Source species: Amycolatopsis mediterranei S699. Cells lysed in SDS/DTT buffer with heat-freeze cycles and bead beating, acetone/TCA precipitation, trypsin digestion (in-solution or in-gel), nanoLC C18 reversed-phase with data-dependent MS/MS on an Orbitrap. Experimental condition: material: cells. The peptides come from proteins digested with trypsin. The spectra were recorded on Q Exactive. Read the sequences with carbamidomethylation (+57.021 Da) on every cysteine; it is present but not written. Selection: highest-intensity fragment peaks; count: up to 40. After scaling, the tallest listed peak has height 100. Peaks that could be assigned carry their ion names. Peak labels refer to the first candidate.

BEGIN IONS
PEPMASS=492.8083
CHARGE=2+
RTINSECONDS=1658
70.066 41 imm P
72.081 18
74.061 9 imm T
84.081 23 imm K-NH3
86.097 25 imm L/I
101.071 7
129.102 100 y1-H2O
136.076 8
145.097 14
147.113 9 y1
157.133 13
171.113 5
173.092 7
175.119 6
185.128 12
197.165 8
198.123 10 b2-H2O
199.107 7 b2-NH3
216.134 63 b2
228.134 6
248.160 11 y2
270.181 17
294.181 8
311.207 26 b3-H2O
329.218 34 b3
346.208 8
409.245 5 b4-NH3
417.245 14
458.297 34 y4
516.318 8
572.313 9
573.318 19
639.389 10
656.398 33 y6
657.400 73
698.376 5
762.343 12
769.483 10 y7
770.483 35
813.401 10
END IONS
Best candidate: SKLPTPITK, firm, 99%
Mods: none | Elemental formula: C45H81N11O13 | Theoretical neutral mass: 983.6015 Da | Error: +0.5 ppm | Bond coverage: 5 of 8 | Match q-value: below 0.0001 | Protein: YncI copper-binding domain-containing protein (RAM_00475, A0A9R0NQ68) | Species: Amycolatopsis mediterranei | Order taken from the database: S1-K2, P4-T5, P6-I7